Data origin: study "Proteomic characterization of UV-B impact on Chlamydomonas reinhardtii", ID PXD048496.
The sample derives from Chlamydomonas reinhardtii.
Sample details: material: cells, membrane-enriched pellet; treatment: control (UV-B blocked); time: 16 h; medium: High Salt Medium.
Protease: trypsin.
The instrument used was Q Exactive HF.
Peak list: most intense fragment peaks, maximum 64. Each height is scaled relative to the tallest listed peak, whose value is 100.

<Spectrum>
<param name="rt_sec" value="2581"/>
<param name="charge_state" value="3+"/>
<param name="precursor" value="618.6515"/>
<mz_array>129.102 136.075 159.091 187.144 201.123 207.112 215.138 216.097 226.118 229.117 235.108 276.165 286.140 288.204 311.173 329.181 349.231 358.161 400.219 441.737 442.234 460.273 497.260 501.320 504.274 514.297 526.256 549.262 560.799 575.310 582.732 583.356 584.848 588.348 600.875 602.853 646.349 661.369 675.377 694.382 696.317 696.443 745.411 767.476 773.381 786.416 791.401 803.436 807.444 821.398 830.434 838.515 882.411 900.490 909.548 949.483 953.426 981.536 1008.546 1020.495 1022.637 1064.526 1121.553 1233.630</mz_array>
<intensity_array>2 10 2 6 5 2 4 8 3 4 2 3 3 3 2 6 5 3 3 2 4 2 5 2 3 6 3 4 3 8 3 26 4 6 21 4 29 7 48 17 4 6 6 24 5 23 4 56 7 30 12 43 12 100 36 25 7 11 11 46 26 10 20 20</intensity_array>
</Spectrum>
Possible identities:
1. LSQLEGYYPQSSNVLR 99%
Modifications: none | Molecular formula: C82H128N22O27 | Calculated monoisotopic mass: 1852.9319 Da | Precursor error: +0.4 ppm | Intensity explained: 33% | Bond coverage: 9 of 15 | Protein's organism: Chlamydomonas reinhardtii | Residues whose order the peaks leave open: L1-S2, L4-Y7, N13-V14, L15-R16
Fragment ions:
* 136.075 = immonium Y
* 201.123 = b2
* 288.204 = y2
* 311.173 = b3-H2O
* 329.181 = b3
* 441.737 = y8-H2O++
* 442.234 = y8-NH3++
* 501.320 = y4
* 588.348 = y5
* 675.377 = y6
* 773.381 = b7-H2O
* 786.416 = y7-NH3
* 791.401 = b7
* 803.436 = y7
* 900.490 = y8
Likely co-fragmented peptide: TLAQC[+57.0215]FPELR [z=2] - b2 215.138, y4 514.297, y5 661.369, y6 821.398, y8 1020.495